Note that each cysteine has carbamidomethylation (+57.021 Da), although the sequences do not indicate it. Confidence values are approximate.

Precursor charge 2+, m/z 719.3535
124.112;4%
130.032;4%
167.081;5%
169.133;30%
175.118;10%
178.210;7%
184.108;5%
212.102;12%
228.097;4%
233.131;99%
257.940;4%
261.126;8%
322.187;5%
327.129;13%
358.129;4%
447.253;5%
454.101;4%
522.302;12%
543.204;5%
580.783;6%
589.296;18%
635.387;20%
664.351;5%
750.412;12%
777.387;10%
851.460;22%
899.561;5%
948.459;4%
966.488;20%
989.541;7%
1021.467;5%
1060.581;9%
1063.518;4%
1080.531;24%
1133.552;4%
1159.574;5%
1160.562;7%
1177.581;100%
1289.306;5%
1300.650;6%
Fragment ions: y1 = 175.12, int(PN-CO) = 184.11, int(PN) = 212.10, a2 = 233.13, b2 = 261.13, y2 = 322.19, int(PND) = 327.13, y4 = 522.30, int(PNDTD) = 543.20, y10-NH3^2 = 580.78, y10^2 = 589.30, y5 = 635.39, y6 = 750.41, y7 = 851.46, y8 = 966.49, y9 = 1080.53, y10-H2O = 1159.57, y10-NH3 = 1160.56, y10 = 1177.58
Likeliest peptide: M[Oxidation]LPNDTDLTVFR
Estimated confidence: 0.99
Not ruled out: none in contention
Modified residues: oxidation on M1
Formula: C62H100N16O21S
Precursor mass error: -3.1 ppm
Backbone bonds with an ion: 9 of 11
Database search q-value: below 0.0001
Protein: Vacuolar membrane protease (Fjoh_0871, A5FLL2)
Position in protein: 240-251
Protein's organism: Flavobacterium johnsoniae

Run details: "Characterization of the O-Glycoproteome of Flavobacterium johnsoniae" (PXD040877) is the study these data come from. The origin of the sample is Flavobacterium johnsoniae UW101. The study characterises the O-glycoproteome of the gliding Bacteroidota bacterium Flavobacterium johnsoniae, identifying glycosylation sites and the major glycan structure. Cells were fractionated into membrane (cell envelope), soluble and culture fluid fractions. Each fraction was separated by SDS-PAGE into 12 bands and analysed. The sample: strain: UW101; extract: SDS-PAGE gel bands, trypsin digest. The enzyme used for digestion was trypsin. What were the spectra measured on? Orbitrap Fusion Lumos.